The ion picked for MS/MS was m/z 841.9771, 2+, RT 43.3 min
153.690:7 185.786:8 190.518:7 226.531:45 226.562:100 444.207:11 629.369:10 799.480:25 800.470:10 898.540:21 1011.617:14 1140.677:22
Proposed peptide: INSEVEIVGIRPTQK (0.90)
Mods: none
Formula: C73H127N21O24
Theoretical neutral mass: 1681.9363 Da
Precursor mass error: +2.0 ppm
Matched intensity: 36%
Bond coverage: 6 of 14
Specificity: one end was not made by the enzyme
Fragment matches:
153.690 7 unassigned
185.786 8 unassigned
190.518 7 unassigned
226.531 45 unassigned
226.562 100 unassigned
444.207 11 b4
629.369 10 y5
799.480 25 y7
800.470 10 unassigned
898.540 21 y8
1011.617 14 y9
1140.677 22 y10

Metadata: Proteins run on SDS-PAGE (short or long migration), excised from a single band, with or without cysteine reduction/alkylation, trypsin digestion; Orbitrap Exploris 480 data-dependent acquisition. Sample conditions: material: tomb wall material. Digestion protease: trypsin. Fragmentation: HCD; instrument: Orbitrap Exploris 480.